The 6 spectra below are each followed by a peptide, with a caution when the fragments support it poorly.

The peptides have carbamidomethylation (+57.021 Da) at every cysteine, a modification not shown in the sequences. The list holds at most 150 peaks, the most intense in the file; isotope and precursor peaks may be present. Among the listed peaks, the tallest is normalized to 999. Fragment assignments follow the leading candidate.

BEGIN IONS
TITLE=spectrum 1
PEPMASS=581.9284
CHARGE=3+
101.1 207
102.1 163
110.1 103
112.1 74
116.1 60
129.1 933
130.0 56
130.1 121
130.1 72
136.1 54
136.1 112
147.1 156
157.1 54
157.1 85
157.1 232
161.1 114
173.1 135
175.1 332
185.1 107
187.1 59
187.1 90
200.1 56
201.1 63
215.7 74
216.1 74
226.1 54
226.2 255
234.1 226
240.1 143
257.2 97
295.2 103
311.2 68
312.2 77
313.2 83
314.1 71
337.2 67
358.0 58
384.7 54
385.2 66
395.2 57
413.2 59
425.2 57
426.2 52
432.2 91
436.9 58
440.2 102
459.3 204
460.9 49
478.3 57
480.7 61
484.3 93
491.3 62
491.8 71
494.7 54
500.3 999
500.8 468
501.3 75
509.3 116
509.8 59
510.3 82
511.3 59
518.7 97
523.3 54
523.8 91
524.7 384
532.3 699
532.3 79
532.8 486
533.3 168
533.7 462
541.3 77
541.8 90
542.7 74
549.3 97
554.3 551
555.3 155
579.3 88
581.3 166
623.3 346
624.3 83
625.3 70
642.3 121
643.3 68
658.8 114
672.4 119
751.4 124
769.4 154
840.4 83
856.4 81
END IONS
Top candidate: not identified

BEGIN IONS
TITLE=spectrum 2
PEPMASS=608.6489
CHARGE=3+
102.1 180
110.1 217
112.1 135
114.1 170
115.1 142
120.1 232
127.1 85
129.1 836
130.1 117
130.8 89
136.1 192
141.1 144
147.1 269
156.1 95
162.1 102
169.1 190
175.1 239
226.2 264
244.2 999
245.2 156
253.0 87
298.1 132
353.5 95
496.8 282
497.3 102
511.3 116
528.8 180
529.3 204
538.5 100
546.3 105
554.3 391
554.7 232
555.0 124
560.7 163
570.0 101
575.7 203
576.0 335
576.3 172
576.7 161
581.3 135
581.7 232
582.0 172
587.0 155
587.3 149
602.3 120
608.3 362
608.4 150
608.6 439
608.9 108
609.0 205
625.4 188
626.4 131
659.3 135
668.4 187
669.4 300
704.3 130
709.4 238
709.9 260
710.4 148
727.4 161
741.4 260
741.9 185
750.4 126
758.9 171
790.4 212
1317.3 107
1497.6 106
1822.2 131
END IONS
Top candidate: unknown

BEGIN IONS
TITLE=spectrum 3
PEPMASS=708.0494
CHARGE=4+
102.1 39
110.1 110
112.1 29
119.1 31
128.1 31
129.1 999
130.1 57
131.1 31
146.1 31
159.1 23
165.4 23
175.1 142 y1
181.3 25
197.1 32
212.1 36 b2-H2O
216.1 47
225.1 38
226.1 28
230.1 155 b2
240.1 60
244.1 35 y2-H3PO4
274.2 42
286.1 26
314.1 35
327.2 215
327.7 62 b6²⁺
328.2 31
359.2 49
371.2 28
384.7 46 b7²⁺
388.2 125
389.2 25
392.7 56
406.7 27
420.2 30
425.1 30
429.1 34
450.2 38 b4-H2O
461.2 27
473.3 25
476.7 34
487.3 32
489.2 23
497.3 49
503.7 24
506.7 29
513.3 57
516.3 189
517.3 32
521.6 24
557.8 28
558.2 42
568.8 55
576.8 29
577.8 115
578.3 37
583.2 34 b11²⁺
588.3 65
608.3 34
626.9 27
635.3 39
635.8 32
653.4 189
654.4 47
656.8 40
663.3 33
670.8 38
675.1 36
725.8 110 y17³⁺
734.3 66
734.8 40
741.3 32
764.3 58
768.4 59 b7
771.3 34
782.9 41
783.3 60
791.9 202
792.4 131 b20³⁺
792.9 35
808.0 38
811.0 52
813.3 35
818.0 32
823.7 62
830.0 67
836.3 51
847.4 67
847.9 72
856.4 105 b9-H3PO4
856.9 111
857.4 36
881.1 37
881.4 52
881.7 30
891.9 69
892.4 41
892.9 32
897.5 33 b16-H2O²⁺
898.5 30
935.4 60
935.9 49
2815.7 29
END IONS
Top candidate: KTS(ph)AADNGEPNMEDDRYRLMLS(ph)R (85%) or KT(ph)SAADNGEPNMEDDRYRLMLS(ph)R (5%)

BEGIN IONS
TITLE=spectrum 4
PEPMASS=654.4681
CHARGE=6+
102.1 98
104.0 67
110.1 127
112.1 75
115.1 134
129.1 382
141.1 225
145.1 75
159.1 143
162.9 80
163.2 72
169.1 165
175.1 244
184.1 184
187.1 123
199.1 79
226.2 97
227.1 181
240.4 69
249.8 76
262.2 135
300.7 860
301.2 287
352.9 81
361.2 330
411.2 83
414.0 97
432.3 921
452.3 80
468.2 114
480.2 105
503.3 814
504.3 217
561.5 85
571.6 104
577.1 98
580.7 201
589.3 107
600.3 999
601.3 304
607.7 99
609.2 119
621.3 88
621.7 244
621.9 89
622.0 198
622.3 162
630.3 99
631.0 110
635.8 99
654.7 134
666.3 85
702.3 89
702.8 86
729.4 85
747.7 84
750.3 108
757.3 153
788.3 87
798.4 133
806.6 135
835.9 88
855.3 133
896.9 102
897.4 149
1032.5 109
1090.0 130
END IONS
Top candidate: unidentified

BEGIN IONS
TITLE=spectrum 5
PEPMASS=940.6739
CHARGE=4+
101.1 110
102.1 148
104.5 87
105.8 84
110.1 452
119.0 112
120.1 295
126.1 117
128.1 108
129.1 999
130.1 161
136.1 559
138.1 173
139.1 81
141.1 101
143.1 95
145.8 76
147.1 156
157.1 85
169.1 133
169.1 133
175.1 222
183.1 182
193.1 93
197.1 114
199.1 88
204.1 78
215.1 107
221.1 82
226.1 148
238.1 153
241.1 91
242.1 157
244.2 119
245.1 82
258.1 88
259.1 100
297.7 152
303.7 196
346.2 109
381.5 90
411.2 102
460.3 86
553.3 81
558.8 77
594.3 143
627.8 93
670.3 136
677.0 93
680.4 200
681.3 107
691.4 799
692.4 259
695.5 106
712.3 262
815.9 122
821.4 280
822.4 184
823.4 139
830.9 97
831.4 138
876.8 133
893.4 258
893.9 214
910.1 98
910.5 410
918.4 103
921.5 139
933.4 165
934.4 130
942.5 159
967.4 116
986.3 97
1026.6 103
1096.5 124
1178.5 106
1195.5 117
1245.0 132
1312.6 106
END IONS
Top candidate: not identified

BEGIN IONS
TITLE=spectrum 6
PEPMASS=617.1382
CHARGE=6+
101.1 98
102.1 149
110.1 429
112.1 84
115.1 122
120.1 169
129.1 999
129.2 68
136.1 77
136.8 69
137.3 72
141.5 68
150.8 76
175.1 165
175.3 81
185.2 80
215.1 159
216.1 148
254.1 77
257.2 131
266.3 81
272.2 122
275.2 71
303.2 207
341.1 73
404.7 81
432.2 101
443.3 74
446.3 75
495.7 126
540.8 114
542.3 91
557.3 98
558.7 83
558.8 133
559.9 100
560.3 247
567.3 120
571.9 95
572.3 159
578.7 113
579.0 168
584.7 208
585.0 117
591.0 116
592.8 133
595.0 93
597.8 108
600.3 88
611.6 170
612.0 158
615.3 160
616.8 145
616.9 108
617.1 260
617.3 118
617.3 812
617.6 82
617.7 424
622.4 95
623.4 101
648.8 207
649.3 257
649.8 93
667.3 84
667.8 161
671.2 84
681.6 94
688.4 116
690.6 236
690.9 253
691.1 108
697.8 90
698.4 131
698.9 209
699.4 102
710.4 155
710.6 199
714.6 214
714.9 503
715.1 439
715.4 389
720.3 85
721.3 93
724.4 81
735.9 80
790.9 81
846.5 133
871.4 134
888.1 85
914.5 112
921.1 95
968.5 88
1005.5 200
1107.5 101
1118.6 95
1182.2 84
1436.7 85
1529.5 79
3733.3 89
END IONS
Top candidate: not identified

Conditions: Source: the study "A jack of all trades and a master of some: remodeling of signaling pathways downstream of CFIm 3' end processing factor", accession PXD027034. Organism(s): Homo sapiens. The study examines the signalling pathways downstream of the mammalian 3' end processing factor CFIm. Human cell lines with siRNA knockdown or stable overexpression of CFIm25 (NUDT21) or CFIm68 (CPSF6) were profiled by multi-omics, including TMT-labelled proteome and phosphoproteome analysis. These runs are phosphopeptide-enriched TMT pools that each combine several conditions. The mass spectrometer was Q Exactive HF. Expect fragment mass errors of up to 0.5 m/z.